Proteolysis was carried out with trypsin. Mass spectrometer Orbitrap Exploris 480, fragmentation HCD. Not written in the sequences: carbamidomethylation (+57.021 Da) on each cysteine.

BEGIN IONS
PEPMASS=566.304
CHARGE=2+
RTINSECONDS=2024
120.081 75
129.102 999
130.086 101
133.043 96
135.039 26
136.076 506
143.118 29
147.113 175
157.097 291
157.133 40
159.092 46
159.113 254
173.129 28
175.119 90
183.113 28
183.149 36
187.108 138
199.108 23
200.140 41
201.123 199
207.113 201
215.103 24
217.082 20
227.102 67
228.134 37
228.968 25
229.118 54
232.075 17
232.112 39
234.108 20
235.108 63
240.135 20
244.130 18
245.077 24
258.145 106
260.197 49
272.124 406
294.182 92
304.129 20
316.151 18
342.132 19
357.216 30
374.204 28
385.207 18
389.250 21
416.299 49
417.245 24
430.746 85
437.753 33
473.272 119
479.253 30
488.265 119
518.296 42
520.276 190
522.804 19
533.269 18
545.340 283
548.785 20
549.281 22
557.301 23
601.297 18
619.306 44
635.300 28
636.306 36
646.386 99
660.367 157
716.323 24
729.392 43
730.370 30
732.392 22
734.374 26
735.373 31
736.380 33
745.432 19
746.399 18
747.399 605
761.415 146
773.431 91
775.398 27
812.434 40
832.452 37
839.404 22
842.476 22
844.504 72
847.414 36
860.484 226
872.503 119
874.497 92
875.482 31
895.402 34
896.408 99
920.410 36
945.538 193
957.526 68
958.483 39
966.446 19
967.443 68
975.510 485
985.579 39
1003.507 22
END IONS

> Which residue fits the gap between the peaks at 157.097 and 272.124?
A residue mass of 115.027, that of aspartate (D), matches the observed gap of 115.027.

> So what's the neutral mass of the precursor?
A neutral mass of 1130.593 Da follows from (m/z − 1.00728) × 2.

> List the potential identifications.
1. GVDLSDERLK (0.99)

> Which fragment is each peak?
{"y1": 147.113, "y2": 260.197, "y3": 416.299, "y4": 545.340, "y5": 660.367, "y6": 747.399, "y6++": 374.204, "y7": 860.484, "y7++": 430.746, "y8": 975.510, "b2": 157.097, "b3": 272.124, "b4": 385.207, "y1-NH3": 130.086, "y6-H2O": 729.392, "y6-NH3": 730.370, "y7-H2O": 842.476, "y8-NH3": 958.483, "y8-H2O++": 479.253, "a2": 129.102, "a3": 244.130, "a4": 357.216, "precursor-H2O++": 557.301, "int LS-CO": 173.129, "int LS-H2O": 183.113, "int VD-CO": 187.108, "int LS": 201.123, "int VD": 215.103, "int DE-CO": 217.082, "int DL": 229.118, "int DE": 245.077, "int DLS": 316.151}

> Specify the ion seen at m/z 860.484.
The ion y7 accounts for m/z 860.484: the last 7 residues (LSDERLK), charge 1+.